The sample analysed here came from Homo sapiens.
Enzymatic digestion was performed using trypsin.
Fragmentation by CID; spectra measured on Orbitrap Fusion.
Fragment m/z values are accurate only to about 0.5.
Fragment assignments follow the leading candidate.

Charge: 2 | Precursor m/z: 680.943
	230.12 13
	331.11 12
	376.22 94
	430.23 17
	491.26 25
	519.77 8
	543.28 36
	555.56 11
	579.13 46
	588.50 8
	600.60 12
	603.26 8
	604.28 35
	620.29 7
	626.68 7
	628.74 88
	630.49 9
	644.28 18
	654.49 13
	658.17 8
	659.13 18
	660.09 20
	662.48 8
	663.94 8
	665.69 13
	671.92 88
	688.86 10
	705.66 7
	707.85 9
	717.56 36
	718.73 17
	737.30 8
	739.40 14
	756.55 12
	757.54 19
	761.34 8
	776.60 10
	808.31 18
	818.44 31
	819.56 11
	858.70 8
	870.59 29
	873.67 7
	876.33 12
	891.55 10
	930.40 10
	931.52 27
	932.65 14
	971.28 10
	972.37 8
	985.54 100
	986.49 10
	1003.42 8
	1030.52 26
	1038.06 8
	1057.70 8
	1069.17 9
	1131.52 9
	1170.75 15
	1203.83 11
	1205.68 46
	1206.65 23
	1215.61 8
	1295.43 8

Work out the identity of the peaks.
376.22  y1
491.26  y2
604.28  y3
717.56  y4
818.44  y5
931.52  y6
1030.52  y7
331.11  b1
430.23  b2
543.28  b3
644.28  b4
757.54  b5
870.59  b6
985.54  b7
739.40  b5-H2O
671.92  parent-H2O++
718.73  y4 isotope
819.56  y5 isotope
932.65  y6 isotope
986.49  b7 isotope

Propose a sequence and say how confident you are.
(+229.16)-TVLTLLDK(+229.16) - 0.99